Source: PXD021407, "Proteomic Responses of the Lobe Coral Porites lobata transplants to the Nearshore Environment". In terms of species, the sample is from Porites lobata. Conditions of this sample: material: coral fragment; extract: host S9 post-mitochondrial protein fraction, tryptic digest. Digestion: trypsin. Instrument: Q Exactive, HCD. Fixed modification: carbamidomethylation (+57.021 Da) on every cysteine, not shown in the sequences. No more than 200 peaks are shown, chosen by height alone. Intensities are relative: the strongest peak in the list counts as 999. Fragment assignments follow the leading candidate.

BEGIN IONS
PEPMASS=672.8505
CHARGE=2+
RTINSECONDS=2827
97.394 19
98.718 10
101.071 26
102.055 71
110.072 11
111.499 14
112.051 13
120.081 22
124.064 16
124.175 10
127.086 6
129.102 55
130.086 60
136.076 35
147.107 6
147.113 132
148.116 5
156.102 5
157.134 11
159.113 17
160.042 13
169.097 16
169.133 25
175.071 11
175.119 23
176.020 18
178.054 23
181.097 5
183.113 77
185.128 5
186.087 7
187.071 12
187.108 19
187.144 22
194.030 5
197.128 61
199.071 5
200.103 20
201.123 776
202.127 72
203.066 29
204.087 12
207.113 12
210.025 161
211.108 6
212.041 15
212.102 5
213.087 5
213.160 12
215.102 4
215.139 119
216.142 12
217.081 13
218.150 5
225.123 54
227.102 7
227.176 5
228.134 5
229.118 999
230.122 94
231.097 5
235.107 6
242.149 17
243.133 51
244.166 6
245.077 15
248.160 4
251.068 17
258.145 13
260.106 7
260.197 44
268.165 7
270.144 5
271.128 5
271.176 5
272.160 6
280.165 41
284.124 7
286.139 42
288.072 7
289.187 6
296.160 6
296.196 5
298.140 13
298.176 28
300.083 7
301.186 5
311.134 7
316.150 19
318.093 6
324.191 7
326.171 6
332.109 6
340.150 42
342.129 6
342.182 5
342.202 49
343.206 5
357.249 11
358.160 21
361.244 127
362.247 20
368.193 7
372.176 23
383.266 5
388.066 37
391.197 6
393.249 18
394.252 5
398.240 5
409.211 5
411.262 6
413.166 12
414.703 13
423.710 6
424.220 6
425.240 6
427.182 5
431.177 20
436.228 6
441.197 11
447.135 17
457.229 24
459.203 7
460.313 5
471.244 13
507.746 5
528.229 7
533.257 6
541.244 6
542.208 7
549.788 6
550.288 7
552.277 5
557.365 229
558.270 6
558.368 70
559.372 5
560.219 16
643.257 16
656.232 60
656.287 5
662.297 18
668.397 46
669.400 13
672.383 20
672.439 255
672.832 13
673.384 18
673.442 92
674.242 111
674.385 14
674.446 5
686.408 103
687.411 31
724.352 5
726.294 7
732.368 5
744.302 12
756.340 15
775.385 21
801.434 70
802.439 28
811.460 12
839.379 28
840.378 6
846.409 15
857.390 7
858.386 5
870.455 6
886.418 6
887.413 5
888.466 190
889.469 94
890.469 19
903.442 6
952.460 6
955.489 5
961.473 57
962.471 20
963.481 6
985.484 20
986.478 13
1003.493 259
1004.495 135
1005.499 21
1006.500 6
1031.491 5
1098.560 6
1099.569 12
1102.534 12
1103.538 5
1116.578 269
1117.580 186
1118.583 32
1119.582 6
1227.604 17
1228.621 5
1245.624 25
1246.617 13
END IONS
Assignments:
147.113  y1
260.197  y2
361.244  y3
460.313  y4
557.365  y5
686.408  y6
801.434  y7
888.466  y8
1003.493  y9
1116.578  y10
1245.624  y11
229.118  b2
342.202  b3
457.229  b4
129.102  y1-H2O
130.086  y1-NH3
668.397  y6-H2O
870.455  y8-H2O
436.228  y8-NH3++
985.484  y9-H2O
1098.560  y10-H2O
549.788  y10-H2O++
1227.604  y11-H2O
211.108  b2-H2O
324.191  b3-H2O
201.123  a2
169.133  int(PV-CO)
175.071  int(DS-CO)
187.144  int(TI-CO)
197.128  int(PV)
203.066  int(DS)
215.139  int(TI)
217.081  int(DE-CO)
225.123  int(EL-H2O)
227.102  int(EP)
243.133  int(EL)
245.077  int(DE)
280.165  int(PVT-H2O)
298.140  int(LDS-H2O)
298.176  int(PVT)
300.083  int(DSD-H2O)
316.150  int(LDS)
318.093  int(DSD)
326.171  int(EPV)
332.109  int(SDE)
340.150  int(ELD-H2O)
342.129  int(DEP)
358.160  int(ELD)
411.262  int(PVTI)
431.177  int(LDSD)
441.197  int(DEPV)
447.135  int(DSDE)
102.055  imm(E)
148.116  y1 isotope
202.127  a2 isotope
216.142  int(TI) isotope
230.122  b2 isotope
343.206  b3 isotope
362.247  y3 isotope
550.288  y10-H2O++ isotope
558.368  y5 isotope
559.372  y5 2nd isotope
669.400  y6-H2O isotope
687.411  y6 isotope
802.439  y7 isotope
889.469  y8 isotope
890.469  y8 2nd isotope
986.478  y9-H2O isotope
1004.495  y9 isotope
1005.499  y9 2nd isotope
1006.500  y9 3rd isotope
1117.580  y10 isotope
1118.583  y10 2nd isotope
1119.582  y10 3rd isotope
1246.617  y11 isotope
Peptide call: VELDSDEPVTIK (99%)
Theoretical neutral mass: 1343.6820 Da
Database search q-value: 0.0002
From protein: Class II aldolase/adducin N-terminal domain-containing protein (PLOB_00030445, A0ABN8NVV3)
Precursor neutral mass: 1343.686 Da